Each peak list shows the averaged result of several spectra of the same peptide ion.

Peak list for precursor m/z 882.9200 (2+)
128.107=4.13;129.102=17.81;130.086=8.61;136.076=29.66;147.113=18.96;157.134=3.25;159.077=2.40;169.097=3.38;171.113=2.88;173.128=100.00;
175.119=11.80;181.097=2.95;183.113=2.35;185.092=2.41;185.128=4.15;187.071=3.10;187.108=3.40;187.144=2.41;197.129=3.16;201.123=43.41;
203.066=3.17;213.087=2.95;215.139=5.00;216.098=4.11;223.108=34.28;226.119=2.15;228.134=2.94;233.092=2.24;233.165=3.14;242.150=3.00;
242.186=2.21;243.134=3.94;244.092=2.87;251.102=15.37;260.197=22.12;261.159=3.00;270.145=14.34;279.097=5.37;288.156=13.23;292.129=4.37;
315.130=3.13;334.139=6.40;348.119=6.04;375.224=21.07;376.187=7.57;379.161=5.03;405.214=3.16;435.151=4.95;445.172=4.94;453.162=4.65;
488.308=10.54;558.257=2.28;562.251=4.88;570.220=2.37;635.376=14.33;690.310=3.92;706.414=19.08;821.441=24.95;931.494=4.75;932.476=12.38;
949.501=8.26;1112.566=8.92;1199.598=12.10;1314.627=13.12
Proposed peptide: TVSYDSYQN[Deamidated]AFIDLK
Certainty: very strong
Modified residues: deamidation on N9
Molecular formula: C80H117N17O28
Calculated mass: 1763.8254 Da
Share of listed intensity explained: 86%
Source protein: ABC transporter arginine-binding protein 1 (artJ, P30860)
Protein's organism: Escherichia coli
Stretches of unproven order: T1-V2
Fragment annotation:
147.113  y1
260.197  y2
375.224  y3
488.308  y4
635.376  y5
706.414  y6
821.441  y7
949.501  y8
1112.566  y9
1199.598  y10
1314.627  y11
201.123  b2
288.156  b3
129.102  y1-H2O
130.086  y1-NH3
242.186  y2-H2O
931.494  y8-H2O
932.476  y8-NH3
183.113  b2-H2O
270.145  b3-H2O
173.128  a2
159.077  int. N[Deamidated]A-CO
169.097  int. VS-H2O
187.071  int. N[Deamidated]A
187.108  int. VS
203.066  int. DS
216.098  int. QN[Deamidated]-CO
223.108  int. SY-CO
233.092  int. SY-H2O
233.165  int. FI-CO
244.092  int. QN[Deamidated]
251.102  int. SY
261.159  int. FI
279.097  int. YD
292.129  int. YQ
315.130  int. QN[Deamidated]A
334.139  int. N[Deamidated]AF
376.187  int. FID
379.161  int. SYQ
453.162  int. SYDS
136.076  imm Y

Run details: The biological source of the sample is Escherichia coli. The experiment used HCD for fragmentation.